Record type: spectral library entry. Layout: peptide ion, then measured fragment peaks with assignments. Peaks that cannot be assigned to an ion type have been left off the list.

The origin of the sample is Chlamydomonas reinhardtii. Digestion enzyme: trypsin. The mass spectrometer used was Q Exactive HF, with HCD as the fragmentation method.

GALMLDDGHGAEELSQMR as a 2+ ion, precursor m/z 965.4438
158.09 114 y1-NH3
175.12 420 y1
195.09 78 int. GH
201.12 84 int. LS
216.10 77 int. SQ
217.14 207 int. LM-CO
242.15 999 b3
245.13 80 int. LM
289.13 72 y2-NH3
373.19 135 b4
521.25 146 y4
579.28 83 y10^2
634.33 173 y5
763.37 127 y6
892.42 182 y7
963.46 190 y8
1020.48 689 y9
1157.53 98 y10
1214.56 340 y11
1329.59 252 y12
1444.62 247 y13
1557.69 231 y14
Posterior probability: 99%

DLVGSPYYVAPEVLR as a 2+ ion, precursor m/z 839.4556
136.08 513 immonium Y
175.12 538 y1
201.12 999 a2
229.12 701 b2
233.13 392 int. PY-CO
261.12 263 int. PY
326.17 313 int. PEV
424.19 257 int. PYY
613.36 260 y5
684.40 325 y6
783.47 309 y7
1109.60 249 y9
1206.66 535 y10
1350.71 346 y12
Posterior probability: 99%